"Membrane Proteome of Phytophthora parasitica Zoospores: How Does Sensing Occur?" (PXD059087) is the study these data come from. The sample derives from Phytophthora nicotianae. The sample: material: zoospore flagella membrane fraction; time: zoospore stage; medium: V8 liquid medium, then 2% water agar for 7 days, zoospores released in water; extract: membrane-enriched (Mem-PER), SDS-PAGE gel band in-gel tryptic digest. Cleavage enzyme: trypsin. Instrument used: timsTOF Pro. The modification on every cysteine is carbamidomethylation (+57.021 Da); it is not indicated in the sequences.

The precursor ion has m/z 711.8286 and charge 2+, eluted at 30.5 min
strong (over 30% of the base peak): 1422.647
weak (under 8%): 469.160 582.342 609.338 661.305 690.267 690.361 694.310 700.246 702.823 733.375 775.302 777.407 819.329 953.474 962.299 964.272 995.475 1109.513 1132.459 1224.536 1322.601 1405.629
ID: TPDNFDEVVDGSK (prob. 0.90)
Chemical formula: C60H91N15O25
Monoisotopic mass: 1421.6311 Da
Share of listed intensity explained: 79%
Cleavages seen: 7 of 12
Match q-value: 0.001
Observed mass: 1421.643 Da
Cleavage: one end was not made by the enzyme
Order not fixed by the main ion series: F5-D6, V8-D10, G11-K13
Explained peaks: 661.305 -> y12 2+, 690.267 -> b6, 702.823 -> p-H2O 2+, 733.375 -> y7, 819.329 -> b7, 995.475 -> y9, 1109.513 -> y10, 1132.459 -> b10, 1224.536 -> y11, 1422.647 -> p